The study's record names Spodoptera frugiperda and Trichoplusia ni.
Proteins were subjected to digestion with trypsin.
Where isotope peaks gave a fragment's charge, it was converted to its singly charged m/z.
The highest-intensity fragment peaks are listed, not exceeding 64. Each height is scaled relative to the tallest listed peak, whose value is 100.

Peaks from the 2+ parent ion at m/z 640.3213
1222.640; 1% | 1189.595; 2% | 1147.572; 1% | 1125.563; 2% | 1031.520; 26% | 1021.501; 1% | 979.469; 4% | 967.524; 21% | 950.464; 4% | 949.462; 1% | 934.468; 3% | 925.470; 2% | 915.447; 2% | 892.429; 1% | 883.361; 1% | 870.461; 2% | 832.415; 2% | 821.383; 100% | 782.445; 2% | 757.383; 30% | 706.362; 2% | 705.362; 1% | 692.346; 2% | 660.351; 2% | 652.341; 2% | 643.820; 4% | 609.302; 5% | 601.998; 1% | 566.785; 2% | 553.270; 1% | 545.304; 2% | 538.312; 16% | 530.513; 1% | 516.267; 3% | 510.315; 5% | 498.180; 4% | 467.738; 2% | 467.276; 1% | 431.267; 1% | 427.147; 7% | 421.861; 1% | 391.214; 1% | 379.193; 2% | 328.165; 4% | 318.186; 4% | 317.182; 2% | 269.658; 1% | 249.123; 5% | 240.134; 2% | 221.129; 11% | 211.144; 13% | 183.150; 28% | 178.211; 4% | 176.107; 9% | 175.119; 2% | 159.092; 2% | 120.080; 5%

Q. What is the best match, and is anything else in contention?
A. FTPLPDSM[+15.9949]LSR 99%

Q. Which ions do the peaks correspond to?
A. immonium F (120.080), y1+ (175.119), int PL-CO (183.150), int PL (211.144), a2+ (221.129), b2+ (249.123), a3+ (318.186), b3-H2O+ (328.165), y8++ (467.738), y9++ (516.267), y5-CH4SO+ (545.304), y10++ (566.785), y5+ (609.302), y7-CH4SO+ (757.383), y7+ (821.383), y8+ (934.468), y9-CH4SO+ (967.524), y9+ (1031.520)

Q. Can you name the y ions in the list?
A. y1, y5, y7, y8, y9 and y10.

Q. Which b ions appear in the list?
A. b2.